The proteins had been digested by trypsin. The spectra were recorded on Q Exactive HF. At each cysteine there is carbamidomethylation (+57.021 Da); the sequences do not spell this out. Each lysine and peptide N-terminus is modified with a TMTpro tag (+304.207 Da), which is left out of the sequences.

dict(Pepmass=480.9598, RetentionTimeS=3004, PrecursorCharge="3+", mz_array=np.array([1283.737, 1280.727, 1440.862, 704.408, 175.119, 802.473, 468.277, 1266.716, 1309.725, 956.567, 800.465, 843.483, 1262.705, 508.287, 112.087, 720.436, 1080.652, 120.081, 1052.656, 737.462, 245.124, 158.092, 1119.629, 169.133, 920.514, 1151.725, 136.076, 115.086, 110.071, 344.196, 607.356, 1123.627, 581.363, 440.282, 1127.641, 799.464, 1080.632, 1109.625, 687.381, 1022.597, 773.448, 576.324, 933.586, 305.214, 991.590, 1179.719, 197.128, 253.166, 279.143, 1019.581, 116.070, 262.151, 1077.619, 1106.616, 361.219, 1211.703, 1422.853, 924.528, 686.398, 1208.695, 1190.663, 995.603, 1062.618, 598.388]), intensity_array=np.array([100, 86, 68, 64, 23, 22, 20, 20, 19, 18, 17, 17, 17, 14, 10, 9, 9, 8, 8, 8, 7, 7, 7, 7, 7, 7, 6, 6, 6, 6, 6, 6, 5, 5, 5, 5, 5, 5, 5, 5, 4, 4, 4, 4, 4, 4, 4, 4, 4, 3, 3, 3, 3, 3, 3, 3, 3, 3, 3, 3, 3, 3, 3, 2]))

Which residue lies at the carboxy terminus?
R, that is, arginine.

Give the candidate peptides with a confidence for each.
YIRPVFVSR
Estimated probability: 99%
Next best: none

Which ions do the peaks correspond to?
R-17 immonium = 112.09; F immonium = 120.08; Y immonium = 136.08; y1-17 = 158.09; y1 = 175.12; y2-17 = 245.12; y2 = 262.15; whole tag = 305.21; y3-17 = 344.20; y3 = 361.22; a1 = 440.28; b1 = 468.28; y4 = 508.29; b2 = 581.36; y5 = 607.36; y6-18 = 686.40; y6-17 = 687.38; y6 = 704.41; b3-17 = 720.44; b3 = 737.46; y7-17 = 843.48; b5 = 933.59; y8-17 = 956.57; a6 = 1052.66; b6 = 1080.65; a7 = 1151.73; b7 = 1179.72; p = 1440.86

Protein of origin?
Lysophosphatidylcholine acyltransferase 1 (Lpcat1, Q1HAQ0), residues 169 to 177.